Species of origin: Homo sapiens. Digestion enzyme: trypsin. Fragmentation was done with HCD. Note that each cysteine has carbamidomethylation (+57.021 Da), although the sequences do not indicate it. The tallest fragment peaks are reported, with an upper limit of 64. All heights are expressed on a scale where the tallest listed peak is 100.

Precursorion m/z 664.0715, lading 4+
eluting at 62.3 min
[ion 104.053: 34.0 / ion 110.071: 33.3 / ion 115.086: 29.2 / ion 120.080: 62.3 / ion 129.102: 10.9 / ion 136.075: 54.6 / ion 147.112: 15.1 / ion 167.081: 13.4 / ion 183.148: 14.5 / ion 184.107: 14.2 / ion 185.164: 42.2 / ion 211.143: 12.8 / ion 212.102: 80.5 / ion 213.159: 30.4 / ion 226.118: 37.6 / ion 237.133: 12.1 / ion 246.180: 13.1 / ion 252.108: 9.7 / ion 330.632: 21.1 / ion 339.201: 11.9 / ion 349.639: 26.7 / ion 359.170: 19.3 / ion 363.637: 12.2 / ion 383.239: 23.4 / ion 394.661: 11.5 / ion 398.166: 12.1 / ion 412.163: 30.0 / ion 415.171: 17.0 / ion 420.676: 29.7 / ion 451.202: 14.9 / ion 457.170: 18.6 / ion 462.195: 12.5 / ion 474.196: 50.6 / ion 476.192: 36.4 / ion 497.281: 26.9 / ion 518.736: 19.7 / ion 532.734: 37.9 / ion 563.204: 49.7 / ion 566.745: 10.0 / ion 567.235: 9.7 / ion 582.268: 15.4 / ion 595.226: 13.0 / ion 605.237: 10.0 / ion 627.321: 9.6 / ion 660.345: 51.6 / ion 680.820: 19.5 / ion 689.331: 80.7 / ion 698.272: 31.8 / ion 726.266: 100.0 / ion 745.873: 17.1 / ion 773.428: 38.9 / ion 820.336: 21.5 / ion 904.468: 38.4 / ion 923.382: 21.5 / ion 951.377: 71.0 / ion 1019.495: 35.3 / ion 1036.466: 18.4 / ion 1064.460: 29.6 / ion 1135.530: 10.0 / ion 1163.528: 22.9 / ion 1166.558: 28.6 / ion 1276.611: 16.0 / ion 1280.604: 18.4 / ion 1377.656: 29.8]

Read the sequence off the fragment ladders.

The precursor, m/z 664.0715 with charge state 4+, has neutral mass 2652.257 Da.

y ladder, starting at 19.018 for water plus a proton, read from the C-terminus:
y1 147.112: +128.094 = K
y2 246.180: +99.068 = V
y3 383.239: +137.059 = H
y4 497.281: +114.042 = N
y5 660.345: +163.064 = Y
y6 773.428: +113.083 = L/I
y7 904.468: +131.040 = M
y8 1019.495: +115.027 = D
y9 1166.558: +147.063 = F
y10 1280.604: +114.046 = N
y11 1377.656: +97.052 = P
The last y ion falls 1275.61 short of MH+, which corresponds to a gap, left open

Start at 1.007 (a proton) and follow the b series from the N-terminus:
b 563.204: +562.197 = a gap, left open
b 726.266: +163.062 = Y
b 951.377: +225.111 = a gap, perhaps P + Q
b 1064.460: +113.083 = L/I
b 1163.528: +99.068 = V
b 1276.611: +113.083 = L/I

Partial sequence: <562.197>Y<225.111>LVLPNFDMLYNHVK. L is written for L/I.

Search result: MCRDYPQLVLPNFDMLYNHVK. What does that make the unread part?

MC[Carbamidomethyl]RD accounts for the 562.197 gap (calc. 562.199).
PQ accounts for the 225.111 gap (calc. 225.111).
Whole peptide: calculated 2652.265 Da, measured 2652.257.

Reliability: very strong
Labelled peaks:
104.053: immonium M
110.071: immonium H
120.080: immonium F
129.102: y1-H2O
136.075: immonium Y
147.112: y1
183.148: internal LP-CO
184.107: internal PN-CO
185.164: internal LV-CO
211.143: internal LP
212.102: internal PN
213.159: internal LV
226.118: internal PQ
237.133: internal HV
246.180: y2
252.108: internal NH
339.201: internal PQL
359.170: internal PNF
363.637: b5^2
383.239: y3
412.163: b6^2
415.171: internal YNH
474.196: internal PNFD
476.192: b7^2
497.281: y4
532.734: b8^2
563.204: b4
582.268: b9^2
595.226: internal CRDY
605.237: internal PNFDM
660.345: y5
680.820: y11-NH3^2
689.331: y11^2
698.272: a5
726.266: b5
745.873: y12^2
773.428: y6
904.468: y7
923.382: a7
951.377: b7
1019.495: y8
1036.466: a8
1064.460: b8
1135.530: a9
1163.528: b9
1166.558: y9
1276.611: b10
1280.604: y10
1377.656: y11